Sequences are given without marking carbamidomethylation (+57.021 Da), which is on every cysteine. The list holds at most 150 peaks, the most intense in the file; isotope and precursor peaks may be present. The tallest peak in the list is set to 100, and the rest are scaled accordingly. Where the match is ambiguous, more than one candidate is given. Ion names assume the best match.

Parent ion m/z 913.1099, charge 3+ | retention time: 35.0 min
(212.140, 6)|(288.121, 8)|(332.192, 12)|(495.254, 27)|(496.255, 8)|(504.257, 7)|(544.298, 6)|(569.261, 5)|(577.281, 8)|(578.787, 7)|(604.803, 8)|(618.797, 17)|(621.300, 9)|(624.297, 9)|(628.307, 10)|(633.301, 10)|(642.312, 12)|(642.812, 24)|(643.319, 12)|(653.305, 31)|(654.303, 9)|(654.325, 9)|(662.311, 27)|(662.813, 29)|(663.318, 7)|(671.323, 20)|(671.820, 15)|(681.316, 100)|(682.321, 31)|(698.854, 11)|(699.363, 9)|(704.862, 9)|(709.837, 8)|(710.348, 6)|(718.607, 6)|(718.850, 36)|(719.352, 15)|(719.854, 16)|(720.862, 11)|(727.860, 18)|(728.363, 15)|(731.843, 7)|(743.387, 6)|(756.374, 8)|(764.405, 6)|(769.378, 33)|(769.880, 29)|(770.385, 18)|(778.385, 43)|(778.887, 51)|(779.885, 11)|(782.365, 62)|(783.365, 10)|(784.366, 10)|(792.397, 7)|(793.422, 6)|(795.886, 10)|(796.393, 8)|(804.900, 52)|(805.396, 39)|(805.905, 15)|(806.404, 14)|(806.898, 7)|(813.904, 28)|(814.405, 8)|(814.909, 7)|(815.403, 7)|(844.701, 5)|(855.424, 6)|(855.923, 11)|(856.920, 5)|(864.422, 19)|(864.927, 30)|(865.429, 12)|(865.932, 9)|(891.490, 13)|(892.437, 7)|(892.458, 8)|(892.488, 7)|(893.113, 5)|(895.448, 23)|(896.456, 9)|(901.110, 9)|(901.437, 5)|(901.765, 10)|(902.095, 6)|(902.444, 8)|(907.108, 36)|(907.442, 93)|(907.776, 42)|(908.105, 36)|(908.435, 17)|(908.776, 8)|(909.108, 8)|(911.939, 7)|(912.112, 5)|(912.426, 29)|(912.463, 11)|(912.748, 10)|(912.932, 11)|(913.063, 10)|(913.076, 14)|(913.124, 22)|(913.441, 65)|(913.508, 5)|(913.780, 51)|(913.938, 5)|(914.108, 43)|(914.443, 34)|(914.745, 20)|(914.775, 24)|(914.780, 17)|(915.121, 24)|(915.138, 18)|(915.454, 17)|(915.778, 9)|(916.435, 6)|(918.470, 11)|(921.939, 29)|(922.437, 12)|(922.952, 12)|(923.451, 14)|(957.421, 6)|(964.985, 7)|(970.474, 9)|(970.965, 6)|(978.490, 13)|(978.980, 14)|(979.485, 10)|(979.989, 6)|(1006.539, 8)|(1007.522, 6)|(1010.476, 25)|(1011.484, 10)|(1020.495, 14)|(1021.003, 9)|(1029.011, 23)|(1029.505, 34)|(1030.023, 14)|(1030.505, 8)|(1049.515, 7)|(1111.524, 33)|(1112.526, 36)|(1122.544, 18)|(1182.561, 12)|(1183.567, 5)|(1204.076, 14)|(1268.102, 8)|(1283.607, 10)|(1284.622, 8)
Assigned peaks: y3 (332.192), y4 (495.254), y5 (624.297), y6 (681.316), y7 (782.365), y8 (895.448), y9 (1010.476), y10 (1111.524), y11 (1182.561), y12 (1283.607), y12++ (642.312), y13++ (698.854), b9 (891.490), b11++ (577.281), b13++ (671.323), b14++ (727.860), b15++ (778.385), b16++ (813.904), b17++ (864.422), b18++ (921.939), b19++ (978.490), b20++ (1029.011), y12-H2O++ (633.301), b12-H2O++ (618.797), b13-H2O++ (662.311), b13-NH3++ (662.813), b14-H2O++ (718.850), b15-H2O++ (769.378), b16-H2O++ (804.900), b17-H2O++ (855.424), b17-NH3++ (855.923), b20-NH3++ (1020.495), p-H2O+++ (907.108), p-NH3+++ (907.442), int ATD (288.121), y4 M+1 (496.255), b13-NH3++ M+1 (663.318), b13++ M+1 (671.820), y6 M+1 (682.321), b14-H2O++ M+1 (719.352), b14-H2O++ M+2 (719.854), b14++ M+1 (728.363), b15-H2O++ M+1 (769.880), b15-H2O++ M+2 (770.385), b15++ M+1 (778.887), y7 M+1 (783.365), y7 M+2 (784.366), b16-H2O++ M+1 (805.396), b16-H2O++ M+2 (805.905), b16-H2O++ M+3 (806.404), b16++ M+1 (814.405), b16++ M+2 (814.909), b16++ M+3 (815.403), b17++ M+1 (864.927), b17++ M+2 (865.429), b17++ M+3 (865.932), b9 M+1 (892.488), y8 M+1 (896.456), p-NH3+++ M+1 (907.776), p-NH3+++ M+2 (908.105), p-NH3+++ M+3 (908.435), b18++ M+1 (922.437), y9 M+1 (1011.484), b20-NH3++ M+1 (1021.003), b20++ M+1 (1029.505), y10 M+1 (1112.526), y11 M+1 (1183.567)
Likeliest peptide: KLTGGSFTVDM[Oxidation]TSLTATDLTGEYQGK
Confidence: firm, 99%
Also possible: none
Modifications: oxidation on M11; Theoretical neutral mass: 2736.3164 Da; Precursor mass error: -3.1 ppm; Bonds covered: 13 of 25; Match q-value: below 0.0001; Observed mass: 2736.308 Da

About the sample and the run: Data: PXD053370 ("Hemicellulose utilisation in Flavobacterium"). Sample organism: Flavobacterium sp. F52. Cultures harvested at mid-late growth, lysed by boiling in LDS buffer, single SDS-PAGE gel band excised, reduced/alkylated, trypsin digested; nanoLC-ESI-MS/MS on Orbitrap Fusion, 60 min gradient, 25 cm column; MaxQuant LFQ. The sample: material: whole cells; medium: minimal A medium with glucose. The digestion used trypsin. Spectra from Orbitrap Fusion.